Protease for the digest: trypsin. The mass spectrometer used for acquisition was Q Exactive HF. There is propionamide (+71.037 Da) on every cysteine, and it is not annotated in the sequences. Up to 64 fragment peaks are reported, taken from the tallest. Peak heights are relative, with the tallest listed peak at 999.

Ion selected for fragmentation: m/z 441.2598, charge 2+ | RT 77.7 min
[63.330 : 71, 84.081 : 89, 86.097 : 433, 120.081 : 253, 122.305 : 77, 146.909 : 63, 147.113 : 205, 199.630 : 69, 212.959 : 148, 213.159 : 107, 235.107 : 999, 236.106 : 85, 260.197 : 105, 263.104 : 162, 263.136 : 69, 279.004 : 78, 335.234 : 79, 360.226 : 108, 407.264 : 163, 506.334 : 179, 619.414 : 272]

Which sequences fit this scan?
#1 DFIVFLK (confident)

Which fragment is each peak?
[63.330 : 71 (unassigned), 84.081 : 89 (immonium K-NH3), 86.097 : 433 (immonium L/I), 120.081 : 253 (immonium F), 122.305 : 77 (unassigned), 146.909 : 63 (unassigned), 147.113 : 205 (y1), 199.630 : 69 (unassigned), 212.959 : 148 (unassigned), 213.159 : 107 (int. IV), 235.107 : 999 (a2), 236.106 : 85 (unassigned), 260.197 : 105 (y2), 263.104 : 162 (b2), 263.136 : 69 (unassigned), 279.004 : 78 (unassigned), 335.234 : 79 (unassigned), 360.226 : 108 (int. FIV), 407.264 : 163 (y3), 506.334 : 179 (y4), 619.414 : 272 (y5)]

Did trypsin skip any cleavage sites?
Missed cleavages: none.

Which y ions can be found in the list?
y1, y2, y3, y4 and y5.

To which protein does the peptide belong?
UPF0538 protein C2orf76 homolog (Q32KX9), residues 37 to 43; the same sequence is also encoded elsewhere (other genes: 1).